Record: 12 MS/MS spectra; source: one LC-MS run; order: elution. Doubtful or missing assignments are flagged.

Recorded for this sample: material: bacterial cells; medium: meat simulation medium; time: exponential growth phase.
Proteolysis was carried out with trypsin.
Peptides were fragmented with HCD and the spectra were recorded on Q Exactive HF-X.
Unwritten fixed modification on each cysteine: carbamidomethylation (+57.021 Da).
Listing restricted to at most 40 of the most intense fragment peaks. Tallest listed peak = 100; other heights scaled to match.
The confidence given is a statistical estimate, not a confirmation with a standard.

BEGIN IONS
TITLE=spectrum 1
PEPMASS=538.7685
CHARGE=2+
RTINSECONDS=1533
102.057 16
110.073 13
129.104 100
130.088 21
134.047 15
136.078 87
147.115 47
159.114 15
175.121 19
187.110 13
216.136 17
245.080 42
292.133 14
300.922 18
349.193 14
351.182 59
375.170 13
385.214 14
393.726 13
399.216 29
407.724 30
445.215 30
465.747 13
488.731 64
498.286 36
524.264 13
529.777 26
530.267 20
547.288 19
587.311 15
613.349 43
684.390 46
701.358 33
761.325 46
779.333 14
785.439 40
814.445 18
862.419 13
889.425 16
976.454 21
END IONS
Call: VHHNVNLED, 98%
Source protein: Probable transcriptional regulatory protein CKN69_03270 (CKN69_03270, A0A2R7ZQM6)
What each peak is:
102.06: imm E
110.07: imm H
134.05: y1
245.08: y2-H2O
351.18: b6²⁺
399.22: b7-NH3²⁺
407.72: b7²⁺
587.31: b5
701.36: b6
814.45: b7

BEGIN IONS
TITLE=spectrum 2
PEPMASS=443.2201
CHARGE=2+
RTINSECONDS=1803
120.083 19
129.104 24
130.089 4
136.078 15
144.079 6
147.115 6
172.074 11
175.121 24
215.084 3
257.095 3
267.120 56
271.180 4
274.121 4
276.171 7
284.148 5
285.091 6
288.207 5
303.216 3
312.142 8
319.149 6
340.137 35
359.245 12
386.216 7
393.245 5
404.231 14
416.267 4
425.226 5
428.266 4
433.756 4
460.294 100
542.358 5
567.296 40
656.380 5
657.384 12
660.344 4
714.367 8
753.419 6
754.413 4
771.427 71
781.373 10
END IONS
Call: NGFYQTR, 99%
Source protein: Protein DltD (dltD, A0AAW8RDK0)
What each peak is:
120.08: imm F
136.08: imm Y
144.08: a2
172.07: b2
175.12: y1
276.17: y2
386.22: y3-H2O
404.23: y3
567.30: y4
714.37: y5

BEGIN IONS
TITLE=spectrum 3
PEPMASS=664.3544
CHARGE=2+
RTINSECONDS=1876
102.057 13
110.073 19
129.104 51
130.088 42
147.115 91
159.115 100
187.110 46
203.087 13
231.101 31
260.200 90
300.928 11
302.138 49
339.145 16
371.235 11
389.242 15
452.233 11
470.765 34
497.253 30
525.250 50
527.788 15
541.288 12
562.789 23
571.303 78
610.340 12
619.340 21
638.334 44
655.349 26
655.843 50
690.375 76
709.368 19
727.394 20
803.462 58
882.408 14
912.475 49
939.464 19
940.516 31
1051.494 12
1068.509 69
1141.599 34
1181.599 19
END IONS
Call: SVSNHIATEEIK, 99%
What each peak is:
102.06: imm E
110.07: imm H
129.10: y1-H2O
130.09: y1-NH3
147.12: y1
159.12: a2
187.11: b2
231.10: internal-TE
260.20: y2
302.14: internal-ATE
339.15: internal-SNH
371.24: y3-H2O
389.24: y3
452.23: internal-SNHI
470.77: y8²⁺
497.25: a5
525.25: b5
527.79: y9²⁺
562.79: y10-NH3²⁺
571.30: y10²⁺
610.34: a6
619.34: y5
638.33: b6
655.35: precursor-H2O²⁺
655.84: precursor-NH3²⁺
690.38: y6
709.37: b7
803.46: y7
939.46: b9
940.52: y8
1068.51: b10
1141.60: y10
1181.60: b11

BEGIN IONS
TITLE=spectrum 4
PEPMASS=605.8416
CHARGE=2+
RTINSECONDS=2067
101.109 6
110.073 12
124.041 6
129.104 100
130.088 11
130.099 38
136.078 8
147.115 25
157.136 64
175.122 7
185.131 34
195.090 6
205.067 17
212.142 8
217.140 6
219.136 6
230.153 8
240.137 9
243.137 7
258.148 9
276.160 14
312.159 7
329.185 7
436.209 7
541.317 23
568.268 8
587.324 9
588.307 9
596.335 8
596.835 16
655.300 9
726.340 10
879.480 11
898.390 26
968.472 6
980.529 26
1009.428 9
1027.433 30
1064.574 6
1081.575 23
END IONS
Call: KTTGSNSLVFR picked at isotope +1, 85%
What each peak is:
101.11: a1
175.12: y1
212.14: b2-H2O
230.15: b2
596.34: precursor-H2O²⁺
596.84: precursor-H2O²⁺ iso1
879.48: y8
980.53: y9
1081.58: y10
Probably mixed in: ALEGDASYEEK [z=2] - y1 147.12, b2 185.13, y2 276.16, y4 568.27, y5 655.30, y6 726.34, y8 898.39, y9 1027.43

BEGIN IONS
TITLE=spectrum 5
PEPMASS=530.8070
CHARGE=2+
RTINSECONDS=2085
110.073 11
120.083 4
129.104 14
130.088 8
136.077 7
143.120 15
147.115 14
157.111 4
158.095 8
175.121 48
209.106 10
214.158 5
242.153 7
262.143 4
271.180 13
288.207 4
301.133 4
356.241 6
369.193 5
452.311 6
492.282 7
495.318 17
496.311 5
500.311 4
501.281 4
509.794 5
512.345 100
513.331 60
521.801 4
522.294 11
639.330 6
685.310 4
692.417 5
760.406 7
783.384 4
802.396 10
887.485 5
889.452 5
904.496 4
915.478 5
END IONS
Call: RPDAVTFVR, 99%
Source protein: CCA-adding enzyme (cca, A0A7Z8G4R5)
What each peak is:
120.08: imm F
157.11: y1-H2O
158.10: y1-NH3
175.12: y1
369.19: b3
521.80: precursor-H2O²⁺
522.29: precursor-NH3²⁺
692.42: y6
904.50: y8

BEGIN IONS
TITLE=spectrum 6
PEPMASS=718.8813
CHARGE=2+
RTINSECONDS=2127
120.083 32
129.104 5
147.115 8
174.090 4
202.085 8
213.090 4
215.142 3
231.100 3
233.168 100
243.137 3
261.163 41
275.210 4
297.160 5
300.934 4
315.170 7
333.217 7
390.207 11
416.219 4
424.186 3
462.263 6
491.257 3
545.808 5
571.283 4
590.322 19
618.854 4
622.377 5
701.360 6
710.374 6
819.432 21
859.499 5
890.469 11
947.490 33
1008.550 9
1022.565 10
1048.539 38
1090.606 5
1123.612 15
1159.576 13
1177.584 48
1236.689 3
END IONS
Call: TGTSPLEEPGALHK, 60%
What each peak is:
147.12: y1
545.81: y10²⁺
622.38: y6
1090.61: y10

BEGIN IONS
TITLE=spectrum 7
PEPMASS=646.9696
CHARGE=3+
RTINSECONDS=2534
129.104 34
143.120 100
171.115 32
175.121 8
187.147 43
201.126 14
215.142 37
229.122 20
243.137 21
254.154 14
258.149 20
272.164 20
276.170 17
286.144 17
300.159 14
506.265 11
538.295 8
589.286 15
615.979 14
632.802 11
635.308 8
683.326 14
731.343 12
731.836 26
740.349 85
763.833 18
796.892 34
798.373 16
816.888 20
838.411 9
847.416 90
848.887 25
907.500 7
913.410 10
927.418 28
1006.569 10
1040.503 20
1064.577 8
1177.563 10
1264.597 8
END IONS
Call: IEGITDLTDESDRDGM(ox)R, 90%
Source protein: DNA gyrase subunit A (gyrA, A0A2R8A4Q2)
What each peak is:
175.12: y1
215.14: a2
243.14: b2
272.16: a3
300.16: b3
731.84: y13-CH4SO²⁺
763.83: y13²⁺
816.89: y15-CH4SO²⁺
848.89: y15²⁺
913.41: y16²⁺

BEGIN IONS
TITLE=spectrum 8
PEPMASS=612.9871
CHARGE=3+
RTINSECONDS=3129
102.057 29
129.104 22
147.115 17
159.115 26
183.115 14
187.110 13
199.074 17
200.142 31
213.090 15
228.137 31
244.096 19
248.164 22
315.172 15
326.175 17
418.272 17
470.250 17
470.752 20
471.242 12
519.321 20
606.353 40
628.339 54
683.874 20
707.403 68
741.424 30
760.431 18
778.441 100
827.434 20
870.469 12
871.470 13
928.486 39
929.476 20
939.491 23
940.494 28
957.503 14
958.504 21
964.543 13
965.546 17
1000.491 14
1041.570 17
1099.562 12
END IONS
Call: INENPDLLTDDLSHLK, 90%
Source protein: SHOCT domain-containing protein (CKN69_05790, A0A7Z8G5A0)
What each peak is:
102.06: imm E
129.10: y1-H2O
147.12: y1
200.14: a2
228.14: b2
683.87: y12²⁺
827.43: y7
928.49: y8
1041.57: y9
Probably mixed in: ANKAELIESVATSTGLTK [z=3] - y2 248.16, y4 418.27, y5 519.32, y6 606.35, y7 707.40, y8 778.44, y10 964.54

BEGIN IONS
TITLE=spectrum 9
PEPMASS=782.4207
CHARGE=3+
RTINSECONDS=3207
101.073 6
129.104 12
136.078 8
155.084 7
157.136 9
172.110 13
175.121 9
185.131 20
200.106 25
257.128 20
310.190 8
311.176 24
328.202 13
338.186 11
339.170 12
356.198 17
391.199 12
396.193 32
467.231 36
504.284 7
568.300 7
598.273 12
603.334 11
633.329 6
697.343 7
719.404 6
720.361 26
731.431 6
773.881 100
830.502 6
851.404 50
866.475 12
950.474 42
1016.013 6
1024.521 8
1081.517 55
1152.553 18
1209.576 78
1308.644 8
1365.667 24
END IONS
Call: LAIPIHVNDTQNYFQTTEIK, 60%
What each peak is:
136.08: imm Y
157.14: a2
185.13: b2
719.40: y6
866.48: y7
1016.01: y17-NH3²⁺
1024.52: y17²⁺

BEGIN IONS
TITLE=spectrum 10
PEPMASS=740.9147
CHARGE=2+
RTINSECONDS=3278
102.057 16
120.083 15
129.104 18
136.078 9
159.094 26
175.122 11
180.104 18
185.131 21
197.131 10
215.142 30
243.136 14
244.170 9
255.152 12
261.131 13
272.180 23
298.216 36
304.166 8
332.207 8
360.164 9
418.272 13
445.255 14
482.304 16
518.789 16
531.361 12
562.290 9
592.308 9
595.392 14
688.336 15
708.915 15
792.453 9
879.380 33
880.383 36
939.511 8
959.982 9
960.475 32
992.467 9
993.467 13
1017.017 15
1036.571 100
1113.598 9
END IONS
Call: LALM(ox)PFGAQVVYR, 90%
What each peak is:
120.08: imm F
136.08: imm Y
175.12: y1
185.13: b2
298.22: b3
445.26: b4
518.79: y9²⁺
592.31: y10²⁺
708.92: precursor-CH4SO²⁺
792.45: y7
939.51: y8
1036.57: y9

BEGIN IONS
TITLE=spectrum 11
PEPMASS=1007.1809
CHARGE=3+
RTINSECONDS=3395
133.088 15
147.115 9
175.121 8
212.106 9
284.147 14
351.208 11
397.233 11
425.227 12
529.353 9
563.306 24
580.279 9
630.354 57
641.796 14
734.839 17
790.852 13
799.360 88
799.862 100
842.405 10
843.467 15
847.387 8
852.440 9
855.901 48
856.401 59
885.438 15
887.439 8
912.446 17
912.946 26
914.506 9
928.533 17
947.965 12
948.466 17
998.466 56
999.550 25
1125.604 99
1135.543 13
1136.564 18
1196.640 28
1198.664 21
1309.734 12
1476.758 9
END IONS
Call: NNGGGHVNHTFFWEILAPNAGGVPTGEVK, 90%
What each peak is:
147.12: y1
212.11: internal-PN
563.31: y12²⁺
630.35: y6
641.80: b12²⁺
734.84: b13²⁺
790.85: b14-NH3²⁺
799.36: b14²⁺
799.86: b14²⁺ iso1
843.47: y9
847.39: b15-NH3²⁺
855.90: b15²⁺
856.40: b15²⁺ iso1
912.45: b16²⁺
912.95: b16²⁺ iso1
914.51: y10
947.97: b17²⁺
948.47: b17²⁺ iso1
1125.60: y12
1196.64: y13
1309.73: y14

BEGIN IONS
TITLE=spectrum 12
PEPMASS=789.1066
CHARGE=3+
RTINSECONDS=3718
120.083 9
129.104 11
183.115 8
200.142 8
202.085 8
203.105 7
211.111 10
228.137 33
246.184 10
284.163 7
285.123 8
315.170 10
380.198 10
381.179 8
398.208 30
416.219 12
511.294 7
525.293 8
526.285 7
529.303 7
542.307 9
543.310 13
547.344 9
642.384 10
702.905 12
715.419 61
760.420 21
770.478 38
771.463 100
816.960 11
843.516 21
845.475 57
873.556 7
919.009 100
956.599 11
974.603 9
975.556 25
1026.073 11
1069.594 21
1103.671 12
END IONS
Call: INSTIFGIDATEFLKPSIVSGR, 99%
Source protein: Putative hemin transport system permease protein HrtB (CKN69_12015, A0A7Z8CYB5)
What each peak is:
120.08: imm F
200.14: a2
202.09: internal-NS
211.11: b2-NH3
228.14: b2
315.17: b3
398.21: b4-H2O
416.22: b4
511.29: b5-H2O
529.30: b5
702.91: y13²⁺
715.42: y7
760.42: y14²⁺
816.96: y15²⁺
843.52: y8
845.48: y16²⁺
919.01: y17²⁺
956.60: y9
975.56: y18²⁺
1026.07: y19²⁺
1069.59: y20²⁺
1103.67: y10